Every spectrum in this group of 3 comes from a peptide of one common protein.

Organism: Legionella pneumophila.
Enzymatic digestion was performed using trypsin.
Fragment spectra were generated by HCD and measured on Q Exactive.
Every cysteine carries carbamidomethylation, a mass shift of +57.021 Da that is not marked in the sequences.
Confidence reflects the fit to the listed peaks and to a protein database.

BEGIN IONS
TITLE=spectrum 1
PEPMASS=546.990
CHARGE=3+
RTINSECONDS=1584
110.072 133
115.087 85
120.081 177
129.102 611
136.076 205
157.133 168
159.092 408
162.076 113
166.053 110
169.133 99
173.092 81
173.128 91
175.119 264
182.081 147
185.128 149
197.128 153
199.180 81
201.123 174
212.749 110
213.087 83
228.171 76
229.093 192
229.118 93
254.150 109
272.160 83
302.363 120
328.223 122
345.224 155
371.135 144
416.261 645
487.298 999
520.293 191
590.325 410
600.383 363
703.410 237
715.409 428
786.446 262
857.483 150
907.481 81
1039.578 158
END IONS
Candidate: VKKPDLTAADLAAAVR (99%)
Labelled peaks: 175.12 -> y1, 345.22 -> y3, 416.26 -> y4, 487.30 -> y5, 600.38 -> y6, 715.41 -> y7, 786.45 -> y8, 857.48 -> y9, 228.17 -> b2, 1039.58 -> b10, 520.29 -> b10++, 157.13 -> internal-LA-CO, 173.09 -> internal-TA, 185.13 -> internal-LA, 201.12 -> internal-DL-CO, 213.09 -> internal-PD, 229.12 -> internal-DL

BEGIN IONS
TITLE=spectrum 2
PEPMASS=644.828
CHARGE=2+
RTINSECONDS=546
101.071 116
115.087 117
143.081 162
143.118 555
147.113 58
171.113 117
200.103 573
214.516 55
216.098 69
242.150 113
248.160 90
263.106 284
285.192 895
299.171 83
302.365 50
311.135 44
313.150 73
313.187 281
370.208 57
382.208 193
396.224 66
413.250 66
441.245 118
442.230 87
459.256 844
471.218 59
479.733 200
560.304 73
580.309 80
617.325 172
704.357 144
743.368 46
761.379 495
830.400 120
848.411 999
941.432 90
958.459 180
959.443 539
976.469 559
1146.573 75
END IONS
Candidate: AAGIQSGSGTPNTK (99%)
Labelled peaks: 147.11 -> y1, 248.16 -> y2, 459.26 -> y4, 560.30 -> y5, 617.33 -> y6, 704.36 -> y7, 761.38 -> y8, 848.41 -> y9, 976.47 -> y10, 1146.57 -> y12, 143.08 -> b2, 200.10 -> b3, 313.19 -> b4, 441.25 -> b5, 830.40 -> b10, 442.23 -> y4-NH3, 743.37 -> y8-H2O, 958.46 -> y10-H2O, 959.44 -> y10-NH3, 479.73 -> y10-H2O++, 115.09 -> a2, 285.19 -> a4, 413.25 -> a5, 143.12 -> internal-GI-CO, 171.11 -> internal-GI, 216.10 -> internal-QS, 242.15 -> internal-IQ, 299.17 -> internal-GIQ, 313.15 -> internal-TPN, 370.21 -> internal-AGIQ, 101.07 -> imm. Q

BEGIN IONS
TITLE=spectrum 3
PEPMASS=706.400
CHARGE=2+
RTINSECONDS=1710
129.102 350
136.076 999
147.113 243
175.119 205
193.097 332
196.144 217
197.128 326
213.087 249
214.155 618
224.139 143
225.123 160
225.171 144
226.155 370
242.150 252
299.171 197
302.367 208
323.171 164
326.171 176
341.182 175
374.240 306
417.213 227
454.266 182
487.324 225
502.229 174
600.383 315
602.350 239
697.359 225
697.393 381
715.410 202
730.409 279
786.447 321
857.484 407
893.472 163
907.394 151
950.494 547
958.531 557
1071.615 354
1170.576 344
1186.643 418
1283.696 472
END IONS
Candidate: KPDLTAADLAAAVR (99%)
Labelled peaks: 175.12 -> y1, 600.38 -> y6, 715.41 -> y7, 786.45 -> y8, 857.48 -> y9, 958.53 -> y10, 1071.62 -> y11, 1186.64 -> y12, 1283.70 -> y13, 226.16 -> b2, 341.18 -> b3, 454.27 -> b4, 697.39 -> b7, 323.17 -> b3-H2O, 242.15 -> internal-AAV, 326.17 -> internal-PDL

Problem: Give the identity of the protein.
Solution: Large ribosomal subunit protein uL11 (rplK, Q5ZYQ4).

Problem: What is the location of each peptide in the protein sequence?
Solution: AAGIQSGSGTPNTK (83-96), VKKPDLTAADLAAAVR (112-127), KPDLTAADLAAAVR (114-127).

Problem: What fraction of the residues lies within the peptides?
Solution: 21% coverage, from 30 of 144 residues.